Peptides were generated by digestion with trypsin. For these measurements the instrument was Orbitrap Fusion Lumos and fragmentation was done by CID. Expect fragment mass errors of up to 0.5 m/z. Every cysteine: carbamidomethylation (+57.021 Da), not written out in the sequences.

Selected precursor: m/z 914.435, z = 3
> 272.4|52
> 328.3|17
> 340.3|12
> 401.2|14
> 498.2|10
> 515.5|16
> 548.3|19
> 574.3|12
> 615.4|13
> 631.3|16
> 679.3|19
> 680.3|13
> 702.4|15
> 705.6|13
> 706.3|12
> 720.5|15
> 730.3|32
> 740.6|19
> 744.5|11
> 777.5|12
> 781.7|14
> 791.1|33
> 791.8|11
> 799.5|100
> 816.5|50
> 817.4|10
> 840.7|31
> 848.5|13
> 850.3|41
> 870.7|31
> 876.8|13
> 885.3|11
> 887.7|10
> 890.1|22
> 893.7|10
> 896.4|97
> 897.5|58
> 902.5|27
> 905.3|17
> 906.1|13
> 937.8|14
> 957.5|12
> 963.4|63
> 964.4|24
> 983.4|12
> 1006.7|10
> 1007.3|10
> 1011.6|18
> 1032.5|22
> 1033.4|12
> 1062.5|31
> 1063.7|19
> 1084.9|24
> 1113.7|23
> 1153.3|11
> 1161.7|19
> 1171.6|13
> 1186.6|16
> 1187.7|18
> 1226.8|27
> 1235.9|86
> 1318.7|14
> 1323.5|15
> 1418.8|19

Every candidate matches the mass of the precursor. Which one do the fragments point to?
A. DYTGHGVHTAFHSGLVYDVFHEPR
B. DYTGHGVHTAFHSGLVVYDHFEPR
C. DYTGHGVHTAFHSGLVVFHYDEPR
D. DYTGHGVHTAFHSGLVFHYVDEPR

The peptide is DYTGHGVHTAFHSGLVVFHYDEPR (C).

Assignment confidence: 99%
Annotation:
1235.9 → b22^2
963.4 → y7
272.4 → y2
816.5 → y6
791.1 → b15^2
730.3 → b7
1062.5 → y8
840.7 → b16^2
1226.8 → b22-H2O^2
964.4 → y7 iso1
1084.9 → y19^2
1113.7 → b20^2
890.1 → b17^2
679.3 → y5
1161.7 → y9
1418.8 → y12
631.3 → b6
1186.6 → b11
702.4 → a7
1323.5 → b12
401.2 → y3
574.3 → b5
706.3 → b13^2
340.3 → y5^2
1153.3 → y20^2
1006.7 → y17^2
817.4 → y6 iso1
887.7 → y15^2
498.2 → y4-H2O